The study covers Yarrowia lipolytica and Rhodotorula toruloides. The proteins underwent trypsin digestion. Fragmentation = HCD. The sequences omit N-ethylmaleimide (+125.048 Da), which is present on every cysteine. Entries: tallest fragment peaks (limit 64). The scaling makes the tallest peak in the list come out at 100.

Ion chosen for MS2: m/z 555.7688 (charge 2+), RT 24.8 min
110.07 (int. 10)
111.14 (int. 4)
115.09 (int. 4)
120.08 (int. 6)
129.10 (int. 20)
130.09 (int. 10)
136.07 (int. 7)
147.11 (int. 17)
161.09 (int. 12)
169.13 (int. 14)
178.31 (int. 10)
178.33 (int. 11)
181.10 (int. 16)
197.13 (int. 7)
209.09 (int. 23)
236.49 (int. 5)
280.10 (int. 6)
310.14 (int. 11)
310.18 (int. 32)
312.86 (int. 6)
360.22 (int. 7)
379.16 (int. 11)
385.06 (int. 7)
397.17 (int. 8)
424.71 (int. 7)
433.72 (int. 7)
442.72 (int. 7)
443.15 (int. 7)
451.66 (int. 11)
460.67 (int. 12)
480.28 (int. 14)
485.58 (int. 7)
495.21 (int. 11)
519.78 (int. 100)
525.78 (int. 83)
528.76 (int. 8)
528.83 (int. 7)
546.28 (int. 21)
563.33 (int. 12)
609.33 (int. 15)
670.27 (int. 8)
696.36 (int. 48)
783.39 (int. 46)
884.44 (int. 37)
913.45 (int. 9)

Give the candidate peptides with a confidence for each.
- EPTSSEGIYK (confidence 99%)

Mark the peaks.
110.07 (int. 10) [n/a]
111.14 (int. 4) [n/a]
115.09 (int. 4) [n/a]
120.08 (int. 6) [n/a]
129.10 (int. 20) [y1-H2O]
130.09 (int. 10) [y1-NH3]
136.07 (int. 7) [imm Y]
147.11 (int. 17) [y1]
161.09 (int. 12) [n/a]
169.13 (int. 14) [n/a]
178.31 (int. 10) [n/a]
178.33 (int. 11) [n/a]
181.10 (int. 16) [n/a]
197.13 (int. 7) [n/a]
209.09 (int. 23) [b2-H2O]
236.49 (int. 5) [n/a]
280.10 (int. 6) [n/a]
310.14 (int. 11) [b3-H2O]
310.18 (int. 32) [y2]
312.86 (int. 6) [n/a]
360.22 (int. 7) [n/a]
379.16 (int. 11) [n/a]
385.06 (int. 7) [n/a]
397.17 (int. 8) [b4-H2O]
424.71 (int. 7) [n/a]
433.72 (int. 7) [y8-H2O(2+)]
442.72 (int. 7) [y8(2+)]
443.15 (int. 7) [n/a]
451.66 (int. 11) [n/a]
460.67 (int. 12) [n/a]
480.28 (int. 14) [y4]
485.58 (int. 7) [n/a]
495.21 (int. 11) [n/a]
519.78 (int. 100) [n/a]
525.78 (int. 83) [n/a]
528.76 (int. 8) [n/a]
528.83 (int. 7) [n/a]
546.28 (int. 21) [n/a]
563.33 (int. 12) [n/a]
609.33 (int. 15) [y5]
670.27 (int. 8) [b7-H2O]
696.36 (int. 48) [y6]
783.39 (int. 46) [y7]
884.44 (int. 37) [y8]
913.45 (int. 9) [n/a]

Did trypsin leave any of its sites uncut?
It has none.

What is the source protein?
Eukaryotic translation initiation factor 3 subunit C (NIP1, A0A511KBN6, Rhodotorula toruloides), residues 303 to 312.